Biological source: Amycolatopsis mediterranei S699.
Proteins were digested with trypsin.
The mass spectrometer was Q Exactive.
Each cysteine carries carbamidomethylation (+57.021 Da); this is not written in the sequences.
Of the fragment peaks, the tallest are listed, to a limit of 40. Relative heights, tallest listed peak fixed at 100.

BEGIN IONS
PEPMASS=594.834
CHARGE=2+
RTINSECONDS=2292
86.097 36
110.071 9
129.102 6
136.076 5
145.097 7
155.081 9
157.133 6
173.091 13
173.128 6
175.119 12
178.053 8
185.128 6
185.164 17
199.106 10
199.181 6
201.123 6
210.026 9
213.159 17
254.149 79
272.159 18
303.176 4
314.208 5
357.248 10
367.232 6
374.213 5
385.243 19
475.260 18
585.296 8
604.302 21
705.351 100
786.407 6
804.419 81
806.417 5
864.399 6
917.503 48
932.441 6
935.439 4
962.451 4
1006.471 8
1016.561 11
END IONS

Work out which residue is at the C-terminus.
Arginine, R.

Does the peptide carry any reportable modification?
Negative.

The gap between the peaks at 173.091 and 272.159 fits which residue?
The gap comes to 99.068. The residue that fits is valine (V), residue mass 99.068.

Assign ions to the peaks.
ion	m/z
y1 +R	175.119
y3 +GA	303.176
y4 +A	374.213
y5 +T	475.260
y6 +E	604.302
y7 +T	705.351
y8 +V	804.419
y9 +L	917.503
y10 +V	1016.561
b2 +AT	173.091
b3 +V	272.159
b4 +L	385.243
y8-H2O	786.407
b2-H2O	155.081
b3-H2O	254.149
b4-H2O	367.232
a2	145.097
a4	357.248
TV-CO internal	173.128
VL-CO internal	185.164
TV internal	201.123
VL internal	213.159
TVL internal	314.208
L/I immonium	86.097

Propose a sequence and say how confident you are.
ATVLVTETAGAR
Confidence: almost certain
Next best: none

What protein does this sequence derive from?
Non-ribosomal peptide synthetase (RAM_32020, A0A9R0P1Z2), residues 621 to 632.

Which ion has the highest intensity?
Assignment for m/z 705.351: y7, i.e. the last 7 residues (TETAGAR), charge 1+.

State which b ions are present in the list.
b2, b3 and b4.